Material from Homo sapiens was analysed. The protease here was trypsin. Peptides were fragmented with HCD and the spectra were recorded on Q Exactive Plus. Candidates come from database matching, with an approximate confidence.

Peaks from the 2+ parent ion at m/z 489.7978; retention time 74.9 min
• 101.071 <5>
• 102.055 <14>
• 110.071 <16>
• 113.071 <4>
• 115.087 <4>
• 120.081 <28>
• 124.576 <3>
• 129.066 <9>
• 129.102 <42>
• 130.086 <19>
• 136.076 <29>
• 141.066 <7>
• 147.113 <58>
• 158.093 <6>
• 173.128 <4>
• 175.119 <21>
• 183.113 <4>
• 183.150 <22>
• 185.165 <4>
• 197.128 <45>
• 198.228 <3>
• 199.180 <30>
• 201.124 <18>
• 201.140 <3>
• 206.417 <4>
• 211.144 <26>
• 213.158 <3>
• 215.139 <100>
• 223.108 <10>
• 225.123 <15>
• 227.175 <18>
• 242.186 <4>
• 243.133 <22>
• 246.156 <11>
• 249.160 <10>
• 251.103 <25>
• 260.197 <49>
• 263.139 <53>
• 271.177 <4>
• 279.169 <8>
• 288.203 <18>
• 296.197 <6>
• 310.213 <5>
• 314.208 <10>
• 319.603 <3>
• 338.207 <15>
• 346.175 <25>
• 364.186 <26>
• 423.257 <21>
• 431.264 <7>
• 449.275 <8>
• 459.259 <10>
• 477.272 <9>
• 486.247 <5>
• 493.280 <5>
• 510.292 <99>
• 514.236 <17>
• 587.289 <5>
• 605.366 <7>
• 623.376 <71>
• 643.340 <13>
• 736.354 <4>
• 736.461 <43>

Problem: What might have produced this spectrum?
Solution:
1. ELLLSYLK [near certain]

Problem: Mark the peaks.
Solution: 147.113 = y1; 260.197 = y2; 423.257 = y3; 510.292 = y4; 623.376 = y5; 736.461 = y6; 243.133 = b2; 129.102 = y1-H2O; 130.086 = y1-NH3; 242.186 = y2-H2O; 605.366 = y5-H2O; 225.123 = b2-H2O; 338.207 = b3-H2O; 102.055 = a1; 215.139 = a2; 173.128 = internal LS-CO; 183.113 = internal LS-H2O; 199.180 = internal LL-CO; 201.124 = internal LS; 223.108 = internal SY-CO; 227.175 = internal LL; 251.103 = internal SY; 296.197 = internal LLS-H2O; 314.208 = internal LLS; 346.175 = internal LSY-H2O; 364.186 = internal LSY; 477.272 = internal LLSY; 136.076 = imm(Y)

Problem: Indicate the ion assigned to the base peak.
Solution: The peak at m/z 215.139 is assigned to a2, which represents the first 2 residues (EL), charge 1+, minus CO.

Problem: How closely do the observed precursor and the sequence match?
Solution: The m/z should be 489.7971 in theory, so the error is +1.3 ppm.

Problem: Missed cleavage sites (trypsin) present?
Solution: No missed cleavages.

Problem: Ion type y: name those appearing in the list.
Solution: y1, y2, y3, y4, y5 and y6.